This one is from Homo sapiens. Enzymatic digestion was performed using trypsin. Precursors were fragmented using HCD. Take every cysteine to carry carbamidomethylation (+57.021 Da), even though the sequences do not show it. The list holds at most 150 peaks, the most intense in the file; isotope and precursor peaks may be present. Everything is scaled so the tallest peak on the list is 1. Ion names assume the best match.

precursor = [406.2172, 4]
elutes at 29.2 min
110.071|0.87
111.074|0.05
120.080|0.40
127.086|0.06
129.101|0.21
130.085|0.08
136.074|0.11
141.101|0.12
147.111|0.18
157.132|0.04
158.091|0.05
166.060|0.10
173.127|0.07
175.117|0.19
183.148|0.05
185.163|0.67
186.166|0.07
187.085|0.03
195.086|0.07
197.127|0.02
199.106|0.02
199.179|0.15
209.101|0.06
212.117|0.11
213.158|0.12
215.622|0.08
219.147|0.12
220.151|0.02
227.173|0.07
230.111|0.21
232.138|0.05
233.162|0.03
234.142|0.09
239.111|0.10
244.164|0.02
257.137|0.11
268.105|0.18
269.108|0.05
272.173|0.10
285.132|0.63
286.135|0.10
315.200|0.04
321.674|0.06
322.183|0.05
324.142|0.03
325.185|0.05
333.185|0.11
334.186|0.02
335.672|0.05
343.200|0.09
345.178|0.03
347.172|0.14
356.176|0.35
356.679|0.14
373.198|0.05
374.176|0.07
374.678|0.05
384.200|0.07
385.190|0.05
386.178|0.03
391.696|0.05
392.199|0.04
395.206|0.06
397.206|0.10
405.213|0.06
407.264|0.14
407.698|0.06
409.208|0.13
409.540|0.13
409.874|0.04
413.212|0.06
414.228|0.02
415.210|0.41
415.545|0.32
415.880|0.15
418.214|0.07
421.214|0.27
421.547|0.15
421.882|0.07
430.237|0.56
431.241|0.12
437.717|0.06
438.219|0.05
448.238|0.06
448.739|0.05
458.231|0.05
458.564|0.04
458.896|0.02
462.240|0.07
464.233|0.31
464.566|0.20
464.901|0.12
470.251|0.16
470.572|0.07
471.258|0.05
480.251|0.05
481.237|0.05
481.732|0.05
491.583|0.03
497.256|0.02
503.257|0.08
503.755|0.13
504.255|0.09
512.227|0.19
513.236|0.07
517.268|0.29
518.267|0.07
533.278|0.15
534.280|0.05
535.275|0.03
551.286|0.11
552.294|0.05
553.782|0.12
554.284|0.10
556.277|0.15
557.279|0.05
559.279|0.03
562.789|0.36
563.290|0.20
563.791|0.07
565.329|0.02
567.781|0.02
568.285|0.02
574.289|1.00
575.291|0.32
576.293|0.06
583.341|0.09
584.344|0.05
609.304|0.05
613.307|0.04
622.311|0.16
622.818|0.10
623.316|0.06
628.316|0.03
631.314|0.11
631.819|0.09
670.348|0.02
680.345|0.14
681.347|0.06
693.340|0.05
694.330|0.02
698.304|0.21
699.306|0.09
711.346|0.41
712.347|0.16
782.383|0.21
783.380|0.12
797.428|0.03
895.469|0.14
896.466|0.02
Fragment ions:
| m/z | ion |
|---|---|
| 175.117 | y1 +R |
| 232.138 | y2 +G |
| 333.185 | y3 +T |
| 430.237 | y4 +P |
| 215.622 | y4²⁺ |
| 517.268 | y5 +S |
| 574.289 | y6 +G |
| 711.346 | y7 +H |
| 356.176 | y7²⁺ |
| 782.383 | y8 +A |
| 391.696 | y8²⁺ |
| 895.469 | y9 +L |
| 448.238 | y9²⁺ |
| 562.789 | y11²⁺ +TQ |
| 631.314 | y12²⁺ +H |
| 421.214 | y12³⁺ |
| 503.257 | y14³⁺ +VF |
| 213.158 | b2 +LV |
| 158.091 | y1-NH3 |
| 413.212 | y4-NH3 |
| 556.277 | y6-H2O |
| 693.340 | y7-H2O |
| 347.172 | y7-H2O²⁺ |
| 503.755 | y10-NH3²⁺ |
| 553.782 | y11-H2O²⁺ |
| 622.311 | y12-H2O²⁺ |
| 185.163 | a2 |
| 195.086 | int(HG) |
| 199.106 | int(PT) |
| 209.101 | int(AH) |
| 230.111 | int(TQ) |
| 239.111 | int(HT) |
| 257.137 | int(FH-CO) |
| 285.132 | int(FH) |
| 286.135 | int(SPT) |
| 322.183 | int(LAH) |
| 384.200 | int(VFH) |
| 386.178 | int(FHT) |
| 414.228 | int(TQLA) |
| 480.251 | int(HTQL) |
| 110.071 | immonium H |
| 120.080 | immonium F |
| 111.074 | immonium H isotope |
| 186.166 | a2 isotope |
| 334.186 | y3 isotope |
| 356.679 | y7²⁺ isotope |
| 392.199 | y8²⁺ isotope |
| 421.547 | y12³⁺ isotope |
| 421.882 | y12³⁺ 2nd isotope |
| 431.241 | y4 isotope |
| 448.739 | y9²⁺ isotope |
| 504.255 | y10-NH3²⁺ isotope |
| 518.267 | y5 isotope |
| 554.284 | y11-H2O²⁺ isotope |
| 557.279 | y6-H2O isotope |
| 563.290 | y11²⁺ isotope |
| 563.791 | y11²⁺ 2nd isotope |
| 575.291 | y6 isotope |
| 576.293 | y6 2nd isotope |
| 622.818 | y12-H2O²⁺ isotope |
| 623.316 | y12-H2O²⁺ 2nd isotope |
| 631.819 | y12²⁺ isotope |
| 712.347 | y7 isotope |
| 783.380 | y8 isotope |
| 896.466 | y9 isotope |
Best hit: LVFHTQLAHGSPTGR picked at isotope +1
Conf.: 0.90
Next best: none close
Chemical formula: C72H113N23O20; Matched intensity: 60%; Backbone bonds with an ion: 13 of 14; Protein match: PDZ domain-containing protein GIPC1 (GIPC1, O14908)